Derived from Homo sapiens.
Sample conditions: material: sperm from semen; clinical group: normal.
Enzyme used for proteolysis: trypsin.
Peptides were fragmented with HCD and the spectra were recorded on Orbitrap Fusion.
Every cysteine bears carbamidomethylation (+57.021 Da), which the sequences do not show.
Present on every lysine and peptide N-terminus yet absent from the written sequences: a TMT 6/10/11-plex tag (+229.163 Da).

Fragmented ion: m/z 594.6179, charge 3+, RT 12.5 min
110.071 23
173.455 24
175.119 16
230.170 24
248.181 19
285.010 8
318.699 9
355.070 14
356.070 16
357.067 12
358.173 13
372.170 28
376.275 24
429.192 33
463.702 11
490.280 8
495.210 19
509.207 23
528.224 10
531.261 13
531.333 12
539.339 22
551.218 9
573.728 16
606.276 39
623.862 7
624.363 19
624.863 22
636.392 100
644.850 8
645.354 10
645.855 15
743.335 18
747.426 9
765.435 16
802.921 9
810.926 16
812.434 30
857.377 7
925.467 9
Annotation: 376.275 is y1 | 539.339 is y2 | 636.392 is y3 | 318.699 is y3^2+ | 765.435 is y4 | 925.467 is y5 | 606.276 is b3 | 743.335 is b4 | 372.170 is b4^2+ | 857.377 is b5 | 429.192 is b5^2+ | 509.207 is b6^2+ | 573.728 is b7^2+ | 747.426 is y4-H2O | 110.071 is imm. H | 230.170 is tag ion
Peptide candidates: {"CTDHNCEPYK": "99%"}
PTMs: only the fixed ones
Molecular formula: C69[13C]8H118N18[15N]2O24S2
Share of listed intensity explained: 54%
Organism: Homo sapiens
Order not fixed by the main ion series: C1-D3